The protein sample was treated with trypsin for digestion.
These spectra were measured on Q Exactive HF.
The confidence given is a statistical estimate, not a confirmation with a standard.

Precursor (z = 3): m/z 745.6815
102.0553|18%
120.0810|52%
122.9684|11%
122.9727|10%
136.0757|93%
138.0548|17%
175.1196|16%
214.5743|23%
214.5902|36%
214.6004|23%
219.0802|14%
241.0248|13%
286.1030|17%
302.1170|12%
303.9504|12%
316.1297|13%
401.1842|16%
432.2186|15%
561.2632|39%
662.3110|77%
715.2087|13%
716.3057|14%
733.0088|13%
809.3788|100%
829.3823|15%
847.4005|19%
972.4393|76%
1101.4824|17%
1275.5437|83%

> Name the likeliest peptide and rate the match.
#1 AM(+15.99)TVWELISSEYFTEEQR - 99%

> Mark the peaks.
102.0553 is imm(E); 120.0810 is imm(F); 136.0757 is imm(Y); 175.1196 is y1; 219.0802 is b2; 302.1170 is b3-H2O; 316.1297 is internal-WE; 401.1842 is b4-H2O; 432.2186 is y3; 561.2632 is y4; 662.3110 is y5; 716.3057 is b6-H2O; 809.3788 is y6; 829.3823 is b7-H2O; 847.4005 is b7; 972.4393 is y7; 1101.4824 is y8; 1275.5437 is y10

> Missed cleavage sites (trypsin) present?
None present.